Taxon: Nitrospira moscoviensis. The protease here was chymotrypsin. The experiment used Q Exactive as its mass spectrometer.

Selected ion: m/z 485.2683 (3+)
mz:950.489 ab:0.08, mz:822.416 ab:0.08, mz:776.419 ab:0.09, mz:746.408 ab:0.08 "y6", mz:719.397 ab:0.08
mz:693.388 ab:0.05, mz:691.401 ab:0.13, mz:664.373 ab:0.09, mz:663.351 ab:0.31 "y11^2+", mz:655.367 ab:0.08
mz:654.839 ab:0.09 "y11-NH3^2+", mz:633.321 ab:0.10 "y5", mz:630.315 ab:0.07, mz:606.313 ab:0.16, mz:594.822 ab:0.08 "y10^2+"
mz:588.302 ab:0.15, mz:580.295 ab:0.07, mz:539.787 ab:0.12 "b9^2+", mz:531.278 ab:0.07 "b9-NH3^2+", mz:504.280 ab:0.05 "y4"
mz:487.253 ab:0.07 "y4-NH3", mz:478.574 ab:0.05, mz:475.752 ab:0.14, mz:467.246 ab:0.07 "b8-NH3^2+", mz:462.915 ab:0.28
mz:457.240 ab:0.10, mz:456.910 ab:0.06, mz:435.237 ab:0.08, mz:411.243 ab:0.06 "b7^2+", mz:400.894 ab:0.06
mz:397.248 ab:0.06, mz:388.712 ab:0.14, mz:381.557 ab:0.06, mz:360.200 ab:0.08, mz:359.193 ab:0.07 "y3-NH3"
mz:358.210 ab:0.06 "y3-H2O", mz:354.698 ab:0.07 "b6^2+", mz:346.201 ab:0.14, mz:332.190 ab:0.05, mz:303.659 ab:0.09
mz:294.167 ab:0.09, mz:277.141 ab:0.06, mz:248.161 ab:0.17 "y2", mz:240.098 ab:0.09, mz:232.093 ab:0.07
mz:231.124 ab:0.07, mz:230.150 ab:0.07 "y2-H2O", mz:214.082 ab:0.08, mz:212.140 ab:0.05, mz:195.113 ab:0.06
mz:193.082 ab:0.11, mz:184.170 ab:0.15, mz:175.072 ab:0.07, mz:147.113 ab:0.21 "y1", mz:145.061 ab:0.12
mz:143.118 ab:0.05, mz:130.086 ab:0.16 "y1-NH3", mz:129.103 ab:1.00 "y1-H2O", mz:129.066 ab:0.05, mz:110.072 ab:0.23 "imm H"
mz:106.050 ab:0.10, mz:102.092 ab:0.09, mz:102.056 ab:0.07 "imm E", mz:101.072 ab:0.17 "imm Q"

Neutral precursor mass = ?
1452.783 Da, calculated as (m/z − 1.00728) × 3.

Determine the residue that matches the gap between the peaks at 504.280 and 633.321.
A gap of 129.041 fits glutamate (E), residue mass 129.043.

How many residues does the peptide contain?
12 residues in total.

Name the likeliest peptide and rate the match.
KHRSAQLEQQTK
Confidence in the match: very strong, 99%

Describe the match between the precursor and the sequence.
Calc. m/z 485.2672, error +2.3 ppm.

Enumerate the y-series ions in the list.
y1, y2, y4, y5, y6, y10 and y11.

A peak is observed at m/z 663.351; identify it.
That's y11^2+ at m/z 663.351, in other words the last 11 residues (HRSAQLEQQTK), charge 2+.

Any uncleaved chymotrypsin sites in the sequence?
Yes; the enzyme missed 1, after L7.